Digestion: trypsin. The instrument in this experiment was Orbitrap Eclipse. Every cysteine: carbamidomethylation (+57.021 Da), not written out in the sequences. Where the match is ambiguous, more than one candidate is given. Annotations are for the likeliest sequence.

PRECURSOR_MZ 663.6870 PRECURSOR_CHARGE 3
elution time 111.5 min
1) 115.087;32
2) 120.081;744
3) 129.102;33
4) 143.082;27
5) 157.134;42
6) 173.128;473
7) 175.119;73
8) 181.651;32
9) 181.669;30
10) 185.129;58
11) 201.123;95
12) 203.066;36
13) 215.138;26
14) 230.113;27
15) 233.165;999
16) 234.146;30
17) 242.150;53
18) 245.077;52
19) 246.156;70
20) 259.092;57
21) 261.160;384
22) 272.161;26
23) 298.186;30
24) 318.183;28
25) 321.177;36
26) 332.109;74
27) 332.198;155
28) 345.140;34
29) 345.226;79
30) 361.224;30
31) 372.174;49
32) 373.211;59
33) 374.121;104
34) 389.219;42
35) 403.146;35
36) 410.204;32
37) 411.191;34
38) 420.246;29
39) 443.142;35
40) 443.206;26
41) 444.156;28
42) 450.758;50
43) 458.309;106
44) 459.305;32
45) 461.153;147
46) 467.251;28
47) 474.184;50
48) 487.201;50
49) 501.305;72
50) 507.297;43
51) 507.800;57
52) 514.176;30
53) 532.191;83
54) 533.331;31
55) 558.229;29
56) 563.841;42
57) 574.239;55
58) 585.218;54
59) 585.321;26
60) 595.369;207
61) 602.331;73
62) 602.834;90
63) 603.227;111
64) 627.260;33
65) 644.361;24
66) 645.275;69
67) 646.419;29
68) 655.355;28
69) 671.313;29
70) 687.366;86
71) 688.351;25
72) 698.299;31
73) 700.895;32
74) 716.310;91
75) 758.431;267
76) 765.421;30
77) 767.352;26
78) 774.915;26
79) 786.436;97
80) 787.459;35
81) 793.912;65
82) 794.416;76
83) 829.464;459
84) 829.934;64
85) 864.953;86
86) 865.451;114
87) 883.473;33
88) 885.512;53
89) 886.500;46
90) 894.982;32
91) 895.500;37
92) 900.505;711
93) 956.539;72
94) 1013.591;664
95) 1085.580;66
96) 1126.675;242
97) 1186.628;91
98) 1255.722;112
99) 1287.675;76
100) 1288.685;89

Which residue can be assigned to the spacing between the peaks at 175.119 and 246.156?
Here the gap is 71.037, a match for alanine (A) with its residue mass of 71.037.

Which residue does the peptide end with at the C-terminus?
R = arginine.

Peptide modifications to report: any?
The answer is no.

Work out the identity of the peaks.
115.09 (int(AA-CO)) | 120.08 (F immonium) | 143.08 (int(AA)) | 157.13 (int(LA-CO)) | 175.12 (y(1)) | 185.13 (int(LA)) | 203.07 (int(SD)) | 230.11 (int(AAS)) | 233.17 (a(2)) | 245.08 (int(DE)) | 246.16 (y(2)) | 259.09 (int(EE)) | 261.16 (b(2)) | 298.19 (y(5)++) | 332.11 (int(SDE)) | 332.20 (b(3)) | 345.14 (int(AASD)) | 345.23 (y(3)) | 374.12 (int(DEE)) | 403.15 (int(ASDE)) | 443.21 (int(AAYH)) | 450.76 (y(8)++) | 458.31 (y(4)) | 461.15 (int(SDEE)) | 487.20 (int(DEEI)) | 507.30 (y(9)++) | 563.84 (y(10)++) | 595.37 (y(5)) | 758.43 (y(6)) | 793.91 (y(14)++) | 794.42 (y(14)++ 13C) | 829.46 (y(7)) | 864.95 (y(16)++) | 865.45 (y(16)++ 13C) | 883.47 (y(8)-NH3) | 900.51 (y(8)) | 1013.59 (y(9)) | 1126.68 (y(10)) | 1255.72 (y(11))

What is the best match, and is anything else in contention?
FLAASDEEILAAYHLVAR
P(correct): 0.99